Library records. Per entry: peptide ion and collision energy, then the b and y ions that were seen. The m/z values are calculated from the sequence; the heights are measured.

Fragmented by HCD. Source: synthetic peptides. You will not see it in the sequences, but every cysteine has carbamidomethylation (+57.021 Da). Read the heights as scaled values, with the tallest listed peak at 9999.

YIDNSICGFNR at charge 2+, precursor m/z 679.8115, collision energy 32
175.119   906 y1, 277.155   1639 b2, 289.162   787 y2, 392.182   878 b3, 436.230   189 y3
493.252   2228 y4, 506.225   104 b4, 593.257   353 b5, 653.282   5786 y5, 766.366   2705 y6
853.398   2824 y7, 967.441   3840 y8, 1082.468   9999 y9, 1195.552   669 y10

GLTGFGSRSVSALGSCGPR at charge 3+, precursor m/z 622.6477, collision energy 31
171.113   3955 b2, 175.119   4052 y1, 272.172   1462 y2, 329.193   915 y3, 373.684   1357 y7(2+)
489.224   1099 y4, 533.272   666 b6, 576.256   1943 y5, 617.333   2749 b13(2+), 633.277   8163 y6
667.336   1128 y13(2+), 689.360   749 b15(2+), 695.846   7670 y14(2+), 746.361   2822 y7, 769.375   4389 b16(2+)
769.381   4389 y15(2+), 797.886   9999 b17(2+), 797.891   9999 y16(2+), 817.398   743 y8, 848.415   9193 y17(2+)
863.437   848 b9, 904.431   2219 y9, 962.505   808 b10, 1049.537   821 b11, 1120.575   1147 b12

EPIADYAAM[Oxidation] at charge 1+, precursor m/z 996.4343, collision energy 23
166.053   709 y1, 237.090   1262 y2, 308.127   839 y3, 411.224   796 b4, 471.191   2405 y4
526.251   1174 b5, 586.218   1723 y5, 657.255   3364 y6, 689.314   5322 b6, 760.351   8959 b7
770.339   712 y7, 831.388   9999 b8, 867.392   315 y8

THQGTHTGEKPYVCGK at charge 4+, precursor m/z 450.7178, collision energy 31
147.113   1467 y1, 204.134   2247 y2, 239.114   9232 b2, 331.654   2422 b6(2+), 362.178   7148 y6(2+)
364.165   8915 y3, 463.233   6445 y4, 519.258   1908 y9(2+), 521.252   1776 y14(3+), 569.782   3789 y10(2+)
626.297   3740 y5, 723.349   9999 y6

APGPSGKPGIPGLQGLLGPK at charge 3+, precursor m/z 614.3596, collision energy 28
147.113   105 y1, 169.097   981 b2, 226.119   450 b3, 244.166   239 y2, 301.187   534 y3
323.171   34 b4, 356.721   64 y7(2+), 375.201   48 b9(2+), 410.203   138 b5, 413.263   82 y8(2+)
414.271   260 y4, 431.743   1567 b10(2+), 467.225   75 b6, 480.269   179 b11(2+), 490.300   9999 y10(2+)
508.780   147 b12(2+), 527.355   60 y5, 546.842   113 y11(2+), 565.322   239 b13(2+), 584.377   902 y6
595.320   336 b7, 623.880   213 y13(2+), 629.351   157 b14(2+), 657.862   76 b15(2+), 687.927   44 y14(2+)
692.373   38 b8, 712.435   835 y7, 714.404   94 b16(2+), 716.438   217 y15(2+), 749.394   163 b9
759.954   348 y16(2+), 799.457   90 b18(2+), 808.480   825 y17(2+), 825.519   280 y8, 836.991   2734 y18(2+)
862.478   2196 b10, 882.541   916 y9, 885.517   176 y19(2+), 979.594   2456 y10, 1016.552   47 b12
1129.636   36 b13, 1149.699   54 y12

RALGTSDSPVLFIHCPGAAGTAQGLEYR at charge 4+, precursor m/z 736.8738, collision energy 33
175.119   2296 y1, 338.182   3679 y2, 341.230   427 b3, 383.198   766 y6(2+), 394.698   877 b8(2+)
418.717   249 y7(2+), 443.225   1302 b9(2+), 467.225   2197 y3, 492.759   572 b10(2+), 497.751   218 y9(2+)
499.299   473 b5, 549.301   809 b11(2+), 580.309   1681 y4, 586.331   542 b6, 622.835   503 b12(2+)
637.330   9999 y5, 645.826   307 y13(2+), 654.328   342 y18(3+), 687.351   496 y19(3+), 701.358   3486 b7
727.369   553 b22(3+), 747.907   1493 b14(2+), 765.389   5971 y6, 788.390   3552 b8, 794.370   330 y15(2+)
827.922   2885 b15(2+), 836.426   3042 y7, 904.959   2312 b17(2+), 906.450   607 y26(3+), 924.446   644 y17(2+)
937.474   879 y8, 940.478   3418 b18(2+), 975.996   877 b19(2+), 984.511   2398 b10, 994.495   1737 y9
1004.507   1611 b20(2+), 1065.532   583 y10, 1097.595   1106 b11, 1244.663   599 b12, 1290.644   650 y13
1357.747   955 b13, 1494.806   409 b14

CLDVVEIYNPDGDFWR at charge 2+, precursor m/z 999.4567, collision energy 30
175.119   384 y1, 274.122   2285 b2, 389.149   9999 b3, 488.217   4240 b4, 508.267   1859 y3
587.286   1159 b5, 680.315   3642 y5, 716.328   1914 b6, 829.412   402 b7, 892.395   6020 y7
1006.438   3955 y8, 1169.501   6288 y9, 1282.585   2636 y10, 1411.628   3713 y11, 1510.696   2397 y12

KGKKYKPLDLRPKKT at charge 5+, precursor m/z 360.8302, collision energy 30
120.066   6631 y1, 186.124   5853 b2, 237.158   860 y4(2+), 248.160   3902 y2, 303.192   1859 b5(2+)
314.219   4306 b3, 315.208   1033 b8(3+), 315.208   1033 y5(2+), 324.206   708 y8(3+), 356.557   2024 y9(3+)
367.240   1007 b6(2+), 371.750   9999 y6(2+), 399.256   618 y10(3+), 429.264   6838 y7(2+), 473.308   1318 y4
475.629   605 b12(3+), 485.806   2537 y8(2+), 518.328   1399 b13(3+), 534.332   6916 y9(2+), 598.380   678 y10(2+)
605.377   3416 b5, 629.409   1037 y5, 712.940   657 b12(2+), 742.493   1131 y6, 857.520   2575 y7
970.604   908 y8

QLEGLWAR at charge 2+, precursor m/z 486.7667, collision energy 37
175.119   4062 y1, 242.150   467 b2, 246.156   3261 y2, 273.163   66 y4(2+), 371.193   284 b3
432.235   6098 y3, 545.319   1535 y4, 602.341   8900 y5, 731.383   9999 y6, 844.468   1589 y7

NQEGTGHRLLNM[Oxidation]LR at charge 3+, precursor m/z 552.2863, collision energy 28
175.119   323 y1, 243.109   2600 b2, 372.151   710 b3, 429.173   122 b4, 440.705   97 b8(2+)
466.279   353 y7(2+), 497.247   95 b9(2+), 534.808   330 y8(2+), 549.281   295 y4, 553.789   127 b10(2+)
563.319   1063 y9(2+), 613.843   608 y10(2+), 642.354   6323 y11(2+), 662.365   185 y5, 706.875   9999 y12(2+)
740.870   103 b13(2+), 770.904   379 y13(2+)

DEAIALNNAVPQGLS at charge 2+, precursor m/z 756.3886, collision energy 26
106.050   105 y1, 219.134   277 y2, 245.077   626 b2, 276.155   119 y3, 316.114   1804 b3
429.198   837 b4, 500.235   1313 b5, 501.267   9999 y5, 600.335   475 y6, 613.319   752 b6
841.405   377 b8, 899.458   257 y9, 912.442   1494 b9, 1011.511   1694 b10, 1293.643   363 b13

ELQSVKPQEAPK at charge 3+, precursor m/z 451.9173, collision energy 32
147.113   903 y1, 243.134   537 b2, 244.166   5107 y2, 315.203   1654 y3, 335.182   1448 y6(2+)
371.193   104 b3, 391.724   44 b7(2+), 399.229   5268 y7(2+), 444.245   801 y4, 448.764   556 y8(2+)
458.225   36 b4, 492.280   4143 y9(2+), 556.309   1045 y10(2+), 572.304   483 y5, 612.851   118 y11(2+)
669.357   9999 y6, 797.452   1517 y7, 896.520   272 y8, 983.552   141 y9

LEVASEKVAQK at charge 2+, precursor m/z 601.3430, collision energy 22
147.113   1362 y1, 243.134   5063 b2, 275.171   696 y2, 342.202   2060 b3, 346.208   1067 y3
413.239   968 b4, 430.745   656 y8(2+), 445.277   621 y4, 480.280   9999 y9(2+), 500.271   282 b5
528.290   362 b10(2+), 544.801   1843 y10(2+), 573.372   948 y5, 629.314   513 b6, 702.414   862 y6
757.409   340 b7, 789.446   2573 y7, 856.477   810 b8, 860.484   3222 y8, 927.515   704 b9
959.552   2619 y9, 1055.573   1138 b10

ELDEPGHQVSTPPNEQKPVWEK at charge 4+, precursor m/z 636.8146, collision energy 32
147.113   1327 y1, 243.134   550 b2, 276.155   517 y2, 358.161   303 b3, 451.238   477 y11(3+)
457.758   147 y7(2+), 462.235   840 y3, 503.235   115 b9(2+), 627.828   1914 y10(2+), 635.327   1398 y16(3+)
654.334   356 y17(3+), 658.356   2729 y5, 676.354   9999 y11(2+), 686.685   5478 y18(3+), 726.878   798 y12(2+)
757.034   148 b20(3+), 768.041   1083 y20(3+), 770.394   975 y13(2+), 786.451   702 y6, 819.928   927 y14(2+)
883.957   477 y15(2+), 914.509   467 y7, 1029.524   150 y18(2+), 1043.552   326 y8, 1157.595   393 y9
1254.648   954 y10, 1351.700   461 y11